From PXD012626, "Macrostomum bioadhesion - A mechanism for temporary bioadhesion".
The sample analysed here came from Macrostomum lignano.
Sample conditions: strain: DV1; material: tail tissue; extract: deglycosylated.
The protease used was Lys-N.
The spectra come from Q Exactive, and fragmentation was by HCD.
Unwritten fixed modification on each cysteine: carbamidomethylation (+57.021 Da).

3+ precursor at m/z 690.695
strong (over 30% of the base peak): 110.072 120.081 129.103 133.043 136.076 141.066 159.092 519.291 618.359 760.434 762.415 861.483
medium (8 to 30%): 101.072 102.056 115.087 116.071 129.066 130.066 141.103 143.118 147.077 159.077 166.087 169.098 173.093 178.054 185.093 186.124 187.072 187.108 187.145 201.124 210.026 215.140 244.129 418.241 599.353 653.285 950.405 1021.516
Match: KTLAGGAYVCSTTAAVTTRAA
Probability correct: 0.90
Mods: only the fixed ones; Chemical formula: C87H148N26O30S; Monoisotopic mass: 2069.0575 Da; Explained intensity: 43%; Bond coverage: 8 of 20; Measured neutral mass: 2069.063 Da
Fragment annotation: 133.043 imm C(cam), 136.076 imm Y, 244.129 int(TAA), 418.241 y4, 519.291 y5, 599.353 b7, 618.359 y6, 760.434 y8, 762.415 b8, 861.483 b9, 1021.516 b10